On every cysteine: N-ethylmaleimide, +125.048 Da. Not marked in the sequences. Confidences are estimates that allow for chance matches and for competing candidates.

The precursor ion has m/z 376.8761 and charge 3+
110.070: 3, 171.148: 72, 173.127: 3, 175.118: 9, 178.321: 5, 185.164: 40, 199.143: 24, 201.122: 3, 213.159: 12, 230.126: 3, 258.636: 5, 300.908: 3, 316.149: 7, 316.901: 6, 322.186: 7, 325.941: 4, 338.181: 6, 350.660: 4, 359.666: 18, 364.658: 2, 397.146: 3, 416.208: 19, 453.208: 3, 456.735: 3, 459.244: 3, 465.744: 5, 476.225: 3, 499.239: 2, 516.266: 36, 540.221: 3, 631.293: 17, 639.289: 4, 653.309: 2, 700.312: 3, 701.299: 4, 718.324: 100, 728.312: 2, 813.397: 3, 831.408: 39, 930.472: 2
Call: VVVLSDGHFR
Confidence: firm
Modified residues: none
Calculated mass: 1127.6087 Da
Error: -2.0 ppm
Bond coverage: 8 of 9
Precursor neutral mass: 1127.606 Da
Annotated peaks:
| m/z | ion |
|---|---|
| 718.324 | y6 |
| 171.148 | a2 |
| 185.164 | internal VL-CO |
| 831.408 | y7 |
| 516.266 | y4 |
| 199.143 | b2 |
| 416.208 | y7^2+ |
| 359.666 | y6^2+ |
| 631.293 | y5 |
| 213.159 | internal VL |
| 175.118 | y1 |
| 316.149 | y5^2+ |
| 322.186 | y2 |
| 465.744 | y8^2+ |
| 258.636 | y4^2+ |
| 701.299 | y6-NH3 |
| 350.660 | y6-H2O^2+ |
| 700.312 | y6-H2O |
| 201.122 | internal LS |
| 230.126 | y3^2+ |
| 456.735 | y8-H2O^2+ |
| 459.244 | y3 |
| 110.070 | imm. H |
| 173.127 | internal LS-CO |
| 397.146 | internal SDGH |
| 813.397 | y7-H2O |
| 499.239 | y4-NH3 |
| 930.472 | y8 |

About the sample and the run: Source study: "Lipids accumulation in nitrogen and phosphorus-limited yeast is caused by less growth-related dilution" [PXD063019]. Species in the dataset: Yarrowia lipolytica and Rhodotorula toruloides. Sample conditions: strain: IFO0880; material: cells; method: label-free data-dependent acquisition, Orbitrap Fusion Lumos. The digest was prepared with trypsin. Peptide fragmentation: HCD.